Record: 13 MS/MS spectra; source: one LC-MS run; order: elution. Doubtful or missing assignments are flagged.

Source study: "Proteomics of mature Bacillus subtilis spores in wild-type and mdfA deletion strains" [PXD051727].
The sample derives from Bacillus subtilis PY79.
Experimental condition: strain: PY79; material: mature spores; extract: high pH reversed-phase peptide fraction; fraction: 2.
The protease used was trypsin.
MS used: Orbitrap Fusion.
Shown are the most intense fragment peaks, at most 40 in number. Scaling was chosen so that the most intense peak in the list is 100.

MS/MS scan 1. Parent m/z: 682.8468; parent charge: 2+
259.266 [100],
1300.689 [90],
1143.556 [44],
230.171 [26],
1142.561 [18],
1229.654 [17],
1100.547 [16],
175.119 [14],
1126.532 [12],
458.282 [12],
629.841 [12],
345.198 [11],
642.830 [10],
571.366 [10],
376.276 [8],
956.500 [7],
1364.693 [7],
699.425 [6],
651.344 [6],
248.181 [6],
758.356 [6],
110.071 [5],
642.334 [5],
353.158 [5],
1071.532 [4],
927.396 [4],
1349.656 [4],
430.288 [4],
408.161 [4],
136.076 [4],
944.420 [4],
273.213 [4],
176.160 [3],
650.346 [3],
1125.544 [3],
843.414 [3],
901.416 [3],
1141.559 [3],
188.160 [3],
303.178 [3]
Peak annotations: 175.119 [y_1], 230.171 [tag ion], 345.198 [b_1], 430.288 [a_2], 458.282 [b_2], 571.366 [b_3], 650.346 [precursor-CH4SO²⁺], 699.425 [b_4]
Assignment: [TMT6plex]-DLIQNNM[Oxidation]DR picked at isotope +1 (likely)

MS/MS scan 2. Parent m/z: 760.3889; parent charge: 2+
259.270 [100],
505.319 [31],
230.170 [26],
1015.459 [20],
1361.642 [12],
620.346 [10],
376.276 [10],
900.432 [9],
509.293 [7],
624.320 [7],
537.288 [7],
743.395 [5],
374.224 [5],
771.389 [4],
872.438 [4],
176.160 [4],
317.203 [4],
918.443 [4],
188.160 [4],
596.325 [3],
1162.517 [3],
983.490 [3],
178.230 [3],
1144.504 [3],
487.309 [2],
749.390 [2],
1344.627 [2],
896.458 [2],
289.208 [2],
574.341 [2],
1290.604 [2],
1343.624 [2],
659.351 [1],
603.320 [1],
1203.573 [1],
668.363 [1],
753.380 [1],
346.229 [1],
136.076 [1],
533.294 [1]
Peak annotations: 136.076 [immonium Y], 230.170 [tag ion], 289.208 [a_1], 317.203 [b_1], 346.229 [a_2], 374.224 [b_2], 376.276 [y_1], 487.309 [y_2-H2O], 505.319 [y_2], 509.293 [a_3], 537.288 [b_3], 596.325 [a_4], 603.320 [y_3-NH3], 620.346 [y_3], 624.320 [b_4], 743.395 [a_5], 749.390 [y_4], 753.380 [b_5-H2O], 771.389 [b_5], 872.438 [a_6], 896.458 [y_5], 900.432 [b_6], 983.490 [y_6], 1015.459 [b_7], 1144.504 [b_8], 1203.573 [y_8]
Assignment: [TMT6plex]-SGYSFEN[Deamidated]EK[TMT6plex] (confident)
Chemical formula: C62[13C]8H104N12[15N]2O23; Theoretical neutral mass: 1518.7608 Da; Mass error: +1.6 ppm; Explained intensity: 55%; Bond coverage: 8 of 8; Taxon: Bacillus subtilis

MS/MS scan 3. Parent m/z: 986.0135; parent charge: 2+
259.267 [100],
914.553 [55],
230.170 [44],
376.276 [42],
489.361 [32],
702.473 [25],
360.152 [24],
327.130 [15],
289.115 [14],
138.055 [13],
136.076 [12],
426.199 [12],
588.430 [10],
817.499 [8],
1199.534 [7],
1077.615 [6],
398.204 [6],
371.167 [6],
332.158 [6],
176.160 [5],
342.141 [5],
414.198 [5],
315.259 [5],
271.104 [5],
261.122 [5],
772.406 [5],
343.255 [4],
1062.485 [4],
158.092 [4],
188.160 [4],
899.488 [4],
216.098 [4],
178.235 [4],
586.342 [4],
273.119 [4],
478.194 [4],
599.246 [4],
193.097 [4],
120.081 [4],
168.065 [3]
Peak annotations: 136.076 [immonium Y], 216.098 [int TN], 230.170 [tag ion], 261.122 [a_3], 271.104 [b_3-H2O], 273.119 [int SNA], 289.115 [b_3], 327.130 [int PDN], 332.158 [a_4], 342.141 [b_4-H2O], 360.152 [b_4], 376.276 [y_1], 426.199 [int PDNV], 489.361 [y_2], 588.430 [y_3], 702.473 [y_4], 817.499 [y_5], 914.553 [y_6], 1077.615 [y_7]
Assignment: SSNAVGYTNYPDNVIK[TMT6plex] (probable)
Chemical formula: C84[13C]4H136N21[15N]O29; Theoretical neutral mass: 1969.9948 Da; Mass error: +8.9 ppm; Explained intensity: 62%; Bond coverage: 9 of 15; Taxon: Bacillus subtilis

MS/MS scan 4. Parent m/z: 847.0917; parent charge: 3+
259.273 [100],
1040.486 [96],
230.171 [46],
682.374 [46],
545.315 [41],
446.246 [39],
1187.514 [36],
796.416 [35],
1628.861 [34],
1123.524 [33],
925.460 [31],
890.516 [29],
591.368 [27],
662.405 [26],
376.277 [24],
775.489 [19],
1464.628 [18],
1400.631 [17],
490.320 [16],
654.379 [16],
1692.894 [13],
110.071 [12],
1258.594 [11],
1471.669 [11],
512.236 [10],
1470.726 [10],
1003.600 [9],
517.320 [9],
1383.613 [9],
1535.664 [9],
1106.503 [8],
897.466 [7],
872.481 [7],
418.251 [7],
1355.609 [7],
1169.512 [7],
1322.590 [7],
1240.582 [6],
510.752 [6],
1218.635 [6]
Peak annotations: 110.071 [immonium H], 230.171 [tag ion], 376.277 [y_1], 418.251 [a_2], 446.246 [b_2], 490.320 [y_2], 512.236 [b_7-NH3²⁺], 517.320 [a_3], 545.315 [b_3], 591.368 [y_3], 654.379 [a_4], 662.405 [y_4], 682.374 [b_4], 775.489 [y_5], 796.416 [b_5], 890.516 [y_6], 897.466 [a_6], 925.460 [b_6], 1003.600 [y_7], 1040.486 [b_7], 1123.524 [b_8-CH4SO], 1169.512 [b_8-H2O], 1187.514 [b_8], 1400.631 [b_10-CH4SO], 1464.628 [b_10], 1471.669 [b_11-CH4SO], 1535.664 [b_11]
Assignment: [TMT6plex]-SEVHNEDM[Oxidation]YNAIDLATNK[TMT6plex] picked at isotope +1 (confident)
Chemical formula: C102[13C]8H174N26[15N]2O38S; Theoretical neutral mass: 2537.2474 Da; Explained intensity: 75%; Bond coverage: 15 of 17; Taxon: Bacillus subtilis

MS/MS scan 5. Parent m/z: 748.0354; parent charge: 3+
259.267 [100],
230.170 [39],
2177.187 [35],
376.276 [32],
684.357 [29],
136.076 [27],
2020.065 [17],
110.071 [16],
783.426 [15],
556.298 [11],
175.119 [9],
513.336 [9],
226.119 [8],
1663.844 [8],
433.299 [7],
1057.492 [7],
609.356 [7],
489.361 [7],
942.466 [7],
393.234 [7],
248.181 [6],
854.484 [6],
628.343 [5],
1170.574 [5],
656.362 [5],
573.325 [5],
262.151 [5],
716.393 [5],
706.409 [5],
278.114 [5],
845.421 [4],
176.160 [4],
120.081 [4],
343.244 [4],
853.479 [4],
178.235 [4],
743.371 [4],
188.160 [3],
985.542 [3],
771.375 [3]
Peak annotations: 136.076 [immonium Y], 175.119 [y_1], 230.170 [tag ion], 393.234 [b_1], 556.298 [b_2], 628.343 [y_5-CH4SO], 656.362 [a_3], 684.357 [b_3], 743.371 [y_6-CH4SO], 771.375 [y_13-NH3²⁺], 783.426 [b_4], 942.466 [y_8-CH4SO], 1057.492 [y_9-CH4SO], 1170.574 [y_10-CH4SO]
Assignment: [TMT6plex]-YYQVPQLDAQDM[Oxidation]EQLR (possible)

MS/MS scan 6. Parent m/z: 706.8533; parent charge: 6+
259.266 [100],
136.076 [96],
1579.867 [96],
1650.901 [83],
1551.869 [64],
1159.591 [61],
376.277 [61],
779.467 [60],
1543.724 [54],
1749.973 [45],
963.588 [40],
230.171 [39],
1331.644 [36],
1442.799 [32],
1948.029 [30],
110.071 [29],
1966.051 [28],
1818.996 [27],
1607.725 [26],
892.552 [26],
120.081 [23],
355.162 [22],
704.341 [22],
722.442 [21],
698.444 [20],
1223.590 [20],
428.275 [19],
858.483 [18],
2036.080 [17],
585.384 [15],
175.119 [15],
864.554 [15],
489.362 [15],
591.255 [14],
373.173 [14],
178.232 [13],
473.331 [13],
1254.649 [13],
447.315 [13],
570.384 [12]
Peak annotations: 110.071 [immonium H], 136.076 [immonium Y], 175.119 [y_1], 230.171 [tag ion], 428.275 [y_3], 585.384 [b_3], 722.442 [b_4], 779.467 [b_5], 864.554 [a_6], 892.552 [b_6], 963.588 [b_7], 1159.591 [y_10-CH4SO], 1223.590 [y_10], 1331.644 [y_12-CH4SO], 1442.799 [b_12], 1543.724 [y_14-CH4SO], 1551.869 [a_13], 1579.867 [b_13], 1607.725 [y_14], 1650.901 [b_14], 1749.973 [b_15], 1818.996 [b_16-H2O], 1948.029 [b_17-H2O], 1966.051 [b_17]
Assignment: [TMT6plex]-LIEHGIAIGHGDHAVSEALYLSDPDGN[Deamidated]GIEM[Oxidation]YADRPR picked at isotope +1 (probable)
Chemical formula: C181[13C]4H285N50[15N]O61S; Theoretical neutral mass: 4234.0592 Da; Explained intensity: 71%; Bond coverage: 14 of 36; Taxon: Bacillus subtilis

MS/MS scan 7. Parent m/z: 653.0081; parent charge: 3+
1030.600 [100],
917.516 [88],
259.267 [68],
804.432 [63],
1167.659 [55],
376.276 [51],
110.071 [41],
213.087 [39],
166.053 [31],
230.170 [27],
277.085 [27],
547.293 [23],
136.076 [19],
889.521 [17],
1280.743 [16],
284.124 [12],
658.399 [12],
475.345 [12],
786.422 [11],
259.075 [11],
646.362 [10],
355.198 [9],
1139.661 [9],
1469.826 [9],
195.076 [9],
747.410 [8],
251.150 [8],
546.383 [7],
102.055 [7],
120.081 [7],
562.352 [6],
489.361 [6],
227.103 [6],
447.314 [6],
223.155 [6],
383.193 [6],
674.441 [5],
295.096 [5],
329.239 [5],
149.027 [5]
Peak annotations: 102.055 [immonium E], 110.071 [immonium H], 166.053 [y_1], 223.155 [int IH-CO], 227.103 [int PE], 230.170 [tag ion], 251.150 [int IH], 277.085 [y_2-H2O], 284.124 [int PEG], 295.096 [y_2], 383.193 [int PEGV], 547.293 [b_3], 646.362 [b_4], 747.410 [b_5], 786.422 [b_6-H2O], 804.432 [b_6], 889.521 [a_7], 917.516 [b_7], 1030.600 [b_8], 1139.661 [a_9], 1167.659 [b_9], 1280.743 [b_10]
Assignment: [TMT6plex]-TTDVTGIIHLPEGVEM[Oxidation] (confident)
Chemical formula: C82[13C]4H142N19[15N]O29S; Theoretical neutral mass: 1956.0077 Da; Mass error: -2.7 ppm; Explained intensity: 67%; Bond coverage: 10 of 15; Taxon: Bacillus subtilis

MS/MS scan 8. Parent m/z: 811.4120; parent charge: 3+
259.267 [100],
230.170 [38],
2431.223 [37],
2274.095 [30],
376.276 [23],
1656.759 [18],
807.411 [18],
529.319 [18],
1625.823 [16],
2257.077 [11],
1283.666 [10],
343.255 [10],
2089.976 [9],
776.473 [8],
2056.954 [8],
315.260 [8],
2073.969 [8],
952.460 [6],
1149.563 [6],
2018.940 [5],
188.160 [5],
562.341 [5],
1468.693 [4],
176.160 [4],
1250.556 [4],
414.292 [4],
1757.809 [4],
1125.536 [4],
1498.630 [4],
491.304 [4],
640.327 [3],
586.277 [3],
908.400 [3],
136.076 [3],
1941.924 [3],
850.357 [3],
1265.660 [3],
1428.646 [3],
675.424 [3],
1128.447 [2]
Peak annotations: 136.076 [immonium Y], 230.170 [tag ion], 315.260 [a_1], 343.255 [b_1], 376.276 [y_1], 414.292 [b_2], 491.304 [y_2], 529.319 [b_3], 562.341 [y_3], 675.424 [y_4], 776.473 [y_5], 807.411 [b_5], 952.460 [y_14²⁺], 1149.563 [b_8], 1265.660 [y_9-H2O], 1283.666 [y_9], 1428.646 [b_10], 1625.823 [y_12], 1656.759 [b_12], 1757.809 [b_13], 1941.924 [b_15], 2018.940 [y_15], 2056.954 [b_16], 2089.976 [y_16]
Assignment: [TMT6plex]-LADYDINDEQLDTIADK[TMT6plex] plus a sodium ion in place of a proton (+21.982 Da), site not determined (probable)
Taxon: Bacillus subtilis

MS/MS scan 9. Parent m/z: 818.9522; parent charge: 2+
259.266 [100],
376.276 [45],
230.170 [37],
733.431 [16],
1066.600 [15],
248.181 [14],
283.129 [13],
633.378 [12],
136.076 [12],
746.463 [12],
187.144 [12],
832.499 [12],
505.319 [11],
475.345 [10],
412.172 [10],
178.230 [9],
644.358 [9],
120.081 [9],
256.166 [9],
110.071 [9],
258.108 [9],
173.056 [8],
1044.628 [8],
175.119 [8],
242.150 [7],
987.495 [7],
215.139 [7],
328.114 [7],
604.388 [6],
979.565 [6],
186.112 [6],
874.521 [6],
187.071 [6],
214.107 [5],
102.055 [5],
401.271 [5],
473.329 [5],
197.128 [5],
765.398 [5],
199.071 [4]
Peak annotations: 102.055 [immonium E], 120.081 [immonium F], 187.144 [a_2], 197.128 [b_2-H2O], 215.139 [b_2], 230.170 [tag ion], 258.108 [int GEA], 376.276 [y_1], 475.345 [y_2], 604.388 [y_3], 733.431 [y_4], 832.499 [y_5], 979.565 [y_6], 1066.600 [y_7]
Assignment: TLGEAVSFVEEVK[TMT6plex] (confident)
Chemical formula: C71[13C]4H122N15[15N]O24; Theoretical neutral mass: 1635.8922 Da; Mass error: -1.5 ppm; Explained intensity: 39%; Bond coverage: 8 of 12; Taxon: Bacillus subtilis

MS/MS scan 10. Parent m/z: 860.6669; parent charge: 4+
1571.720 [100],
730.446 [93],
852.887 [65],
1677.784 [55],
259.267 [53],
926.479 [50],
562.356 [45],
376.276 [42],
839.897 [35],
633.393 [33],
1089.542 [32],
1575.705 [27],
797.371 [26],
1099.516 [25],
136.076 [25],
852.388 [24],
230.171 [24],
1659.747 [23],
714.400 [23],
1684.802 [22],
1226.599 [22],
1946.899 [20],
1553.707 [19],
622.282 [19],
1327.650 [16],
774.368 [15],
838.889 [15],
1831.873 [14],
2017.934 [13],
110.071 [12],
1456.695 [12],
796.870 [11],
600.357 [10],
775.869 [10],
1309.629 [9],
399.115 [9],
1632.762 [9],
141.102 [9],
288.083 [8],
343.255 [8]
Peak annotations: 110.071 [immonium H], 136.076 [immonium Y], 230.171 [tag ion], 288.083 [int N[Deamidated]GD], 343.255 [b_1], 376.276 [y_1], 562.356 [y_2], 600.357 [b_4], 633.393 [y_3], 714.400 [b_5], 730.446 [y_4], 926.479 [b_7], 1089.542 [b_8], 1226.599 [b_9], 1309.629 [y_9], 1327.650 [b_10], 1456.695 [b_11], 1553.707 [b_12-H2O], 1571.720 [b_12], 1684.802 [b_13], 1831.873 [b_14], 1946.899 [b_15], 2017.934 [b_16]
Assignment: [TMT6plex]-IAGENPDYHTEDLFN[Deamidated]AIEN[Deamidated]GDYPAWK[TMT6plex] (likely) / [TMT6plex]-IAGENPDYHTEDLFNAIEN[Deamidated]GDYPAWK[TMT6plex] picked at isotope +1 (unlikely)
A deamidated peptide is hard to tell from a heavier isotope of the unmodified one.
Taxon: Bacillus subtilis

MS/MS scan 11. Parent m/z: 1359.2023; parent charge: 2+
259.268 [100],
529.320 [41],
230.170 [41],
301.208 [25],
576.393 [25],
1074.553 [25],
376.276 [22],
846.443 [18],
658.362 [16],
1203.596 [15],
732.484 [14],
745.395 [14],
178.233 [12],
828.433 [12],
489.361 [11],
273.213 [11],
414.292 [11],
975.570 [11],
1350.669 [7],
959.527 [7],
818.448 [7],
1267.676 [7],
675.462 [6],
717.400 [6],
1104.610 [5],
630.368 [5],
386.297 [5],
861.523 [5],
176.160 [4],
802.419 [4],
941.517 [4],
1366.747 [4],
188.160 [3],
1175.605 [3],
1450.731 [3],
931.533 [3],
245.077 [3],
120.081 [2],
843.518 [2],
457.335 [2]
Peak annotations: 120.081 [immonium F], 230.170 [tag ion], 245.077 [int DE], 273.213 [a_1], 301.208 [b_1], 376.276 [y_1], 386.297 [a_2], 414.292 [b_2], 489.361 [y_2], 529.320 [b_3], 576.393 [y_3], 630.368 [a_4], 658.362 [b_4], 675.462 [y_4], 717.400 [a_5], 732.484 [y_5], 745.395 [b_5], 818.448 [a_6], 828.433 [b_6-H2O], 843.518 [y_6-H2O], 846.443 [b_6], 861.523 [y_6], 931.533 [a_7], 941.517 [b_7-H2O], 959.527 [b_7], 975.570 [y_7], 1074.553 [b_8], 1104.610 [y_8], 1175.605 [a_9], 1203.596 [b_9], 1267.676 [y_9], 1350.669 [b_10], 1366.747 [y_10]
Assignment: [TMT6plex]-AIDESTIDEFVYENEGVSLK[TMT6plex] picked at isotope +1 (confident)
Chemical formula: C115[13C]8H192N24[15N]2O42; Theoretical neutral mass: 2715.3897 Da; Explained intensity: 75%; Bond coverage: 19 of 19; Taxon: Bacillus subtilis

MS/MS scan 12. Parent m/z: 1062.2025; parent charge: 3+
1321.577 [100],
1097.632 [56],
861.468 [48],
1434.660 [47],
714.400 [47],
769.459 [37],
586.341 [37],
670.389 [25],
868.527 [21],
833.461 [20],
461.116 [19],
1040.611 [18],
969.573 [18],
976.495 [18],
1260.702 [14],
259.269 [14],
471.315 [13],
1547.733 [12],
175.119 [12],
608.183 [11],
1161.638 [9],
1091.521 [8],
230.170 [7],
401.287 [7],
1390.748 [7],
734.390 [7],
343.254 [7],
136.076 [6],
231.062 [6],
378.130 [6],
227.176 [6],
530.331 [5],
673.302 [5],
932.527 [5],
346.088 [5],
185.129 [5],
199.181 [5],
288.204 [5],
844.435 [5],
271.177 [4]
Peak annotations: 136.076 [immonium Y], 175.119 [y_1], 185.129 [int LA], 199.181 [int LI-CO], 227.176 [int LI], 230.170 [tag ion], 231.062 [int N[Deamidated]D], 271.177 [y_2-NH3], 288.204 [y_2], 343.254 [b_1], 346.088 [int N[Deamidated]DD], 378.130 [int FN[Deamidated]D], 401.287 [y_3], 461.116 [int N[Deamidated]DDD], 471.315 [b_2], 530.331 [y_4], 586.341 [b_3], 670.389 [y_6-CH4SO], 714.400 [b_4], 734.390 [y_6], 769.459 [y_7-CH4SO], 833.461 [y_7], 844.435 [b_5-NH3], 861.468 [b_5], 868.527 [y_8-CH4SO], 932.527 [y_8], 969.573 [y_9-CH4SO], 976.495 [b_6], 1040.611 [y_10-CH4SO], 1091.521 [b_7], 1097.632 [y_11-CH4SO], 1161.638 [y_11], 1260.702 [y_12-CH4SO], 1321.577 [b_9], 1434.660 [b_10], 1547.733 [b_11]
Assignment: [TMT6plex]-LQDQFN[Deamidated]DDDLILAEYGATVVGM[Oxidation]EILR (confident)
Chemical formula: C137[13C]4H223N32[15N]O48S; Theoretical neutral mass: 3183.5849 Da; Mass error: +0.3 ppm; Explained intensity: 95%; Bond coverage: 18 of 25; Taxon: Bacillus subtilis

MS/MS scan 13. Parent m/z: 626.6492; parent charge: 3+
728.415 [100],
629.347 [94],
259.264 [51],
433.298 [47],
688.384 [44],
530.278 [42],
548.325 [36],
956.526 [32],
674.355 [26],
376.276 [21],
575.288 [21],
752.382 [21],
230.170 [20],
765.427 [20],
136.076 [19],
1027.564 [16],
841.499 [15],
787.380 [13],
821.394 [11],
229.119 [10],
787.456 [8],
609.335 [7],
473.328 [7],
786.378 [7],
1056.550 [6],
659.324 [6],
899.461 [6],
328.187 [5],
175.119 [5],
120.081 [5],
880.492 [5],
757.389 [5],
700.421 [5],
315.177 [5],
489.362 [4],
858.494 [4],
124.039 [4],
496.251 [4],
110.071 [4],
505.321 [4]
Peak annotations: 136.076 [immonium Y], 175.119 [y_1], 230.170 [tag ion], 496.251 [y_4], 575.288 [b_3], 609.335 [y_5], 674.355 [b_4], 757.389 [b_5-CH4SO], 765.427 [y_7], 821.394 [b_5], 1056.550 [y_9]
Assignment: [TMT6plex]-SEEVM[Oxidation]YQGVLSYAR picked at isotope +1 (confident)
Chemical formula: C79[13C]4H130N19[15N]O27S; Theoretical neutral mass: 1875.9240 Da; Explained intensity: 19%; Bond coverage: 7 of 13; Taxon: Bacillus subtilis